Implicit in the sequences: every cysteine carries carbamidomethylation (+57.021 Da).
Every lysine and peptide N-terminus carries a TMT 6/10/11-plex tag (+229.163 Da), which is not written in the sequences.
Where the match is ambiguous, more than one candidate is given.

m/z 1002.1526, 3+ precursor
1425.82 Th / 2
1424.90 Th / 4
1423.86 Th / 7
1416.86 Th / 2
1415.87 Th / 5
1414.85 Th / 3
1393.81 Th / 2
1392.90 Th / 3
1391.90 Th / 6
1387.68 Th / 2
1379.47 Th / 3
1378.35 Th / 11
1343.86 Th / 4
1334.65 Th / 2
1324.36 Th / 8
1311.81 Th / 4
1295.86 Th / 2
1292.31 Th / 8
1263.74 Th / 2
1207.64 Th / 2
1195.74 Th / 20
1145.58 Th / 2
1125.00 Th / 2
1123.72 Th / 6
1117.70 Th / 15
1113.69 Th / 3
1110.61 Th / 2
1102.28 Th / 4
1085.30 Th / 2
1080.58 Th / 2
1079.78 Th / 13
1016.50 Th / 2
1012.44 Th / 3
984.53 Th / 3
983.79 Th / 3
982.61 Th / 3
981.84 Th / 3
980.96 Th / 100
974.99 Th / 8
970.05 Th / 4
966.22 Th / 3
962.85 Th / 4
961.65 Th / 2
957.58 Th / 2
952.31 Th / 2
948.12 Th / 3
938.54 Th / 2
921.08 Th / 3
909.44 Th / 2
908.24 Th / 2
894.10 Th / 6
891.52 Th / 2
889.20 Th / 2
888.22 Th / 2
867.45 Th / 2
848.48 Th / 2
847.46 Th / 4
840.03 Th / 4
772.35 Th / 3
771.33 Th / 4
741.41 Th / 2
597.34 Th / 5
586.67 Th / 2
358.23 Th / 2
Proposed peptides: unidentified
Neutral mass: 3003.436 Da

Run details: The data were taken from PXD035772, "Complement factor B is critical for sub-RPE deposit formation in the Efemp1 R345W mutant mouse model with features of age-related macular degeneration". organism=Mus musculus. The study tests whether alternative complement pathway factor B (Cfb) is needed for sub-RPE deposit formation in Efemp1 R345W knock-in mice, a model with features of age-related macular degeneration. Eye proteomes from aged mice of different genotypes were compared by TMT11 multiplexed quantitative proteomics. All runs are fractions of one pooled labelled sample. Digest: trypsin. Fragmentation: CID; instrument: Orbitrap Fusion Lumos. Fragment m/z values are accurate only to about 0.5.